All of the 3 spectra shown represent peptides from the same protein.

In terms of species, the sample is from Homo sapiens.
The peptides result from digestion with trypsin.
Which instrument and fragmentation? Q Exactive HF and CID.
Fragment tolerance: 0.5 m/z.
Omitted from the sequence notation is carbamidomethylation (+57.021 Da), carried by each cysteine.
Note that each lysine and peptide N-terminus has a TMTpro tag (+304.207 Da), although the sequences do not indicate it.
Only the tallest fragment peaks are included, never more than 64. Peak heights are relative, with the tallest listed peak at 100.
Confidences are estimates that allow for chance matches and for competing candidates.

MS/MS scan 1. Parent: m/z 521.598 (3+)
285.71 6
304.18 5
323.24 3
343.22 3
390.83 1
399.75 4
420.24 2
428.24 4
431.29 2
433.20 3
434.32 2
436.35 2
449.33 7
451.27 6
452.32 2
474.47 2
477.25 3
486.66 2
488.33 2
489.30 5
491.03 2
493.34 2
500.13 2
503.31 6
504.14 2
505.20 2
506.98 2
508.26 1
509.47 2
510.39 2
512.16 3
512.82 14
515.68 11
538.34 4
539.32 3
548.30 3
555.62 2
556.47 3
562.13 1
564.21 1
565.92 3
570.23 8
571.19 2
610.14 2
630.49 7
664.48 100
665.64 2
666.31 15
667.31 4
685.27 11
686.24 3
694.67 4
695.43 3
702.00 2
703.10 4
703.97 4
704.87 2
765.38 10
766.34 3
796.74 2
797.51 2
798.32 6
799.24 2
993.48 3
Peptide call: MTEVLDHEER
Chance of being right: 0.99
Peak labels:
304.18 y2
343.22 y5²⁺
399.75 y6²⁺
433.20 y3
449.33 y7²⁺
515.68 precursor-H2O³⁺
565.92 b7²⁺
570.23 y4
571.19 y4 isotope
666.31 b3
667.31 b3 isotope
685.27 y5
686.24 y5 isotope
765.38 b4
766.34 b4 isotope
798.32 y6
799.24 y6 isotope
993.48 b6

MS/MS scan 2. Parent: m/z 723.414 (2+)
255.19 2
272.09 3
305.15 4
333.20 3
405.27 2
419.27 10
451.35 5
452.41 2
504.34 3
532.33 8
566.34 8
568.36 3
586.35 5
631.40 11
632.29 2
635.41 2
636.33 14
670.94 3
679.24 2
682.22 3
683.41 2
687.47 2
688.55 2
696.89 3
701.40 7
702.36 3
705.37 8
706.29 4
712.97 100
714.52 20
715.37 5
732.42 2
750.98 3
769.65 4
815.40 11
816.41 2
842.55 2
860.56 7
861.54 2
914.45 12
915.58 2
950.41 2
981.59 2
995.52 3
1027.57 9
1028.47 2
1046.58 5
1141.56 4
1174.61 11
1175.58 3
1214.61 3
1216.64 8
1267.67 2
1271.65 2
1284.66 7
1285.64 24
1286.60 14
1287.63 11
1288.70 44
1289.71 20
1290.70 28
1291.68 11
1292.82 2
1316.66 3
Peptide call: NIVTQWQPR
Chance of being right: 0.99
Peak labels:
272.09 y2
419.27 b1
504.34 a2
532.33 b2
568.36 y4-H2O
586.35 y4
631.40 b3
632.29 b3 isotope
732.42 b4
815.40 y6
816.41 y6 isotope
842.55 b5-H2O
860.56 b5
861.54 b5 isotope
914.45 y7
915.58 y7 isotope
1027.57 y8
1046.58 b6
1174.61 b7
1175.58 b7 isotope
1271.65 b8

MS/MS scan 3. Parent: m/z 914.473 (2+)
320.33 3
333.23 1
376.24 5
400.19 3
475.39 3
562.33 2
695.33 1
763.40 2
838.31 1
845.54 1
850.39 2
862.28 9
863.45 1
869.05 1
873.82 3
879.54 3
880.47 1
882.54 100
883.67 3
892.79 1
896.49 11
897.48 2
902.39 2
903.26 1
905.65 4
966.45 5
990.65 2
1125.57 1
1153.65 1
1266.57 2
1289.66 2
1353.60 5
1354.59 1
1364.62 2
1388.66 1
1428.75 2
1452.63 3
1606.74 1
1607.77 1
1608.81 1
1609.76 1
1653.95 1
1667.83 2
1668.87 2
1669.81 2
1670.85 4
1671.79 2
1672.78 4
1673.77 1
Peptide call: AVSSNVGAYM(+15.99)QPGAR
Chance of being right: 0.99
Peak labels:
376.24 b1
400.19 y4
475.39 b2
562.33 b3
763.40 b5
862.28 b6
863.45 b6 isotope
902.39 b7-NH3
903.26 b7-NH3 isotope
905.65 precursor-H2O²⁺
966.45 y9
990.65 b8
1353.60 y13
1354.59 y13 isotope
1428.75 b11
1452.63 y14

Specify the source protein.
Tuftelin-interacting protein 11 (TFIP11, Q9UBB9).

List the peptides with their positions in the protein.
MTEVLDHEER (359-368), NIVTQWQPR (491-499), AVSSNVGAYMQPGAR (714-728).

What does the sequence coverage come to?
34 of 837 residues (4%).